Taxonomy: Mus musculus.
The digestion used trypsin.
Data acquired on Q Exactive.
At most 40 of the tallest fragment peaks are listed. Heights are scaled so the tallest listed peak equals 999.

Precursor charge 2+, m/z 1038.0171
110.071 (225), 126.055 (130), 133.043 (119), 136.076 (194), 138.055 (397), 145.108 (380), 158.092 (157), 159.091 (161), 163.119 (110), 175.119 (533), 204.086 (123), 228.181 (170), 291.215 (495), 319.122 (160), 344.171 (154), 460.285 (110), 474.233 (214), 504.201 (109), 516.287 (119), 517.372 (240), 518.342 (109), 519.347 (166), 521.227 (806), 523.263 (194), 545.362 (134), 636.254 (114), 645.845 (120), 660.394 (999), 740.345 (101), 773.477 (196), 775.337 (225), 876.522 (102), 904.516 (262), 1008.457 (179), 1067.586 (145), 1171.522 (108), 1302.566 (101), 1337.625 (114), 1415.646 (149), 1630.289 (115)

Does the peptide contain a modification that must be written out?
Yes, as follows: an iTRAQ 4-plex tag on the N-terminus, an iTRAQ 4-plex tag on K1 and carbamidomethylation on C13.

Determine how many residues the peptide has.
15 amino acid residues.

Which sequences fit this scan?
* [+144.1021]-K[+144.1021]GADIMYTGTLDC[+57.0215]WR - confident, 99%

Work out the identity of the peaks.
133.043 -> immonium C(cam), 136.076 -> immonium Y, 145.108 -> tag ion, 158.092 -> y1-NH3, 159.091 -> immonium W, 175.119 -> y1, 344.171 -> y2-NH3, 504.201 -> y3-NH3, 517.372 -> a3, 521.227 -> y3, 545.362 -> b3, 636.254 -> y4, 660.394 -> b4, 773.477 -> b5, 876.522 -> a6, 904.516 -> b6, 1008.457 -> y8, 1067.586 -> b7, 1171.522 -> y9, 1302.566 -> y10, 1415.646 -> y11

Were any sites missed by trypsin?
Yes; the enzyme missed 1, after K1.

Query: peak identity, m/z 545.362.
The identity of the m/z 545.362 peak is b3: the first 3 residues (KGA), charge 1+.

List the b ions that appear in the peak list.
b3, b4, b5, b6 and b7.

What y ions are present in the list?
y1, y3, y4, y8, y9, y10 and y11.